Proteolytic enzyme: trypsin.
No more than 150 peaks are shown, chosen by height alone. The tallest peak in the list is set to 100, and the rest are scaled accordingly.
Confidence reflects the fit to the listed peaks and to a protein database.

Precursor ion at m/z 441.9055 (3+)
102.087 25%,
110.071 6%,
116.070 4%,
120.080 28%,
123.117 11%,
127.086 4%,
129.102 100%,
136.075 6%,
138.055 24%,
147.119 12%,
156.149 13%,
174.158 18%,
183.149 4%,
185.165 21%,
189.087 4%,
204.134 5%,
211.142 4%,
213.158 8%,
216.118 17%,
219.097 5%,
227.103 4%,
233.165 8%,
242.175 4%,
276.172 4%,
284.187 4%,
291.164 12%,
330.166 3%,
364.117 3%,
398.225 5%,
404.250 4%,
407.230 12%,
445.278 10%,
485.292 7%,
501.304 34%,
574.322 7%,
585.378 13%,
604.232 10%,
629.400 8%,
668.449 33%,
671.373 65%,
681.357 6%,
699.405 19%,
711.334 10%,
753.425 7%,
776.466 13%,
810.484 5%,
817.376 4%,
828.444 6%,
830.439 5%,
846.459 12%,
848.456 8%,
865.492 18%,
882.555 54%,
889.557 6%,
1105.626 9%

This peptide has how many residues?
12 residues long.

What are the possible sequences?
AM[+15.9949]SEIFKPISGK
Estimated probability: 0.99
Lower-ranked matches: nothing close

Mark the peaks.
m/z 129.10: y1-H2O
m/z 501.30: y5
m/z 120.08: imm. F
m/z 776.47: y7
m/z 291.16: y3
m/z 445.28: y8(2+)
m/z 1105.63: y10
m/z 629.40: y6
m/z 889.56: y8
m/z 204.13: y2
m/z 404.25: y4